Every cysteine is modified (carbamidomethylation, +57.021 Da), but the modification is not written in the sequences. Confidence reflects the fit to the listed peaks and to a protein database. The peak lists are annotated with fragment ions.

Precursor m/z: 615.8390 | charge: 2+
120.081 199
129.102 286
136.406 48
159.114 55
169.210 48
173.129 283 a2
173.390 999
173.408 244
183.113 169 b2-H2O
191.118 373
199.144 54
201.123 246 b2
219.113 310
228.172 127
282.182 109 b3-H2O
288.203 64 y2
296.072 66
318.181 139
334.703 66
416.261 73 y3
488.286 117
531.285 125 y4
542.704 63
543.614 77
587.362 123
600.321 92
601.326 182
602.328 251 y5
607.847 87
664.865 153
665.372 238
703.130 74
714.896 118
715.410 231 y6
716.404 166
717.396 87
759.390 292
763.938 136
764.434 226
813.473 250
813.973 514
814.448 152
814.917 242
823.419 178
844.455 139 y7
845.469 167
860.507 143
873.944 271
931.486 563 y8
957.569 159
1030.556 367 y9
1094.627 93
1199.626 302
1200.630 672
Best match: VTVSELADQLR
Confidence: very strong, 99%
Alternatives: none
Theoretical neutral mass: 1229.6616 Da | Precursor mass error: +1.5 ppm | Bonds covered: 8 of 10 | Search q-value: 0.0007 | Organism: Ferrimicrobium acidiphilum | Measured neutral mass: 1229.663 Da | Order not shown by the fragments: V1-T2, L10-R11

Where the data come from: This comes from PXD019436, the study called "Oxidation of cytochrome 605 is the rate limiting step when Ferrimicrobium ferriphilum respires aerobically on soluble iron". The sample analysed here came from Ferrimicrobium acidiphilum DSM 19497. Sample conditions: run type: fraction series; strain: DSM 19497; material: cells; fraction: basic reverse phase fraction 10. For digestion, trypsin was used. Fragment spectra were generated by HCD and measured on Orbitrap Fusion.